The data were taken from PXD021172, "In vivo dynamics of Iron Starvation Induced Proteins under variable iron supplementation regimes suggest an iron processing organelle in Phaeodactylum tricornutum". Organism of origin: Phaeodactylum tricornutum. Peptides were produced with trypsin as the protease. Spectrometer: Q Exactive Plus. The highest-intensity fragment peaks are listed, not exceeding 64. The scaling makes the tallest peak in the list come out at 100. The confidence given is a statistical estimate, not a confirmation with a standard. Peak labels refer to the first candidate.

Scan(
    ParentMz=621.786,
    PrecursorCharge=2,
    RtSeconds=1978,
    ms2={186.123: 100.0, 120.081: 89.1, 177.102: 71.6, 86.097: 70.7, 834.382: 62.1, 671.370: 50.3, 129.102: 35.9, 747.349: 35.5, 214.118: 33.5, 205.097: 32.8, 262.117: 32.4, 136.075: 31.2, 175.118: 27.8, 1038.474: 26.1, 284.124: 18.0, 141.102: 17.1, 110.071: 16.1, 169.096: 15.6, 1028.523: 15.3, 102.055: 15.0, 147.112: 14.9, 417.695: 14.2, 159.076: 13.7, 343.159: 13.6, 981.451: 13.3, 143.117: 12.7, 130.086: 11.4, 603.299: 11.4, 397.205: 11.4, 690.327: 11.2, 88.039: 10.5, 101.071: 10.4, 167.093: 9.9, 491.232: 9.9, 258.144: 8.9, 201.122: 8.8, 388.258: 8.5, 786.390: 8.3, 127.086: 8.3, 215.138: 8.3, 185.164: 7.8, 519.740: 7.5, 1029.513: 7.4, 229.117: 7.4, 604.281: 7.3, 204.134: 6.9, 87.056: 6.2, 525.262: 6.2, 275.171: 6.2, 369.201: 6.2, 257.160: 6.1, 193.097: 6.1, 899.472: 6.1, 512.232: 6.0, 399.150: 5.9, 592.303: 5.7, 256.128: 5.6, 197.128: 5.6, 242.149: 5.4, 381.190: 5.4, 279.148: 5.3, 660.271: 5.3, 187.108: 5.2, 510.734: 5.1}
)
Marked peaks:
  175.118 y1
  369.201 y2
  603.299 y4
  690.327 y5
  747.349 y6
  834.382 y7
  417.695 y7^2
  981.451 y8
  491.232 y8^2
  1038.474 y9
  519.740 y9^2
  205.097 b2
  262.117 b3
  510.734 y9-H2O^2
  177.102 a2
  110.071 Imm-H
  120.081 Imm-F
Proposed peptide: GFGFSGSSFH[+57.0215]R
Confidence: 0.90
Modifications: carbamidomethylation on H10; Backbone bonds with an ion: 8 of 10; Protein match: Peptidyl-prolyl cis-trans isomerase (PHATRDRAFT_43152, B7FQT3); Protein positions: 45-55; Protein's organism: Phaeodactylum tricornutum; Residues the ladder does not order: G1-F2, S8-F9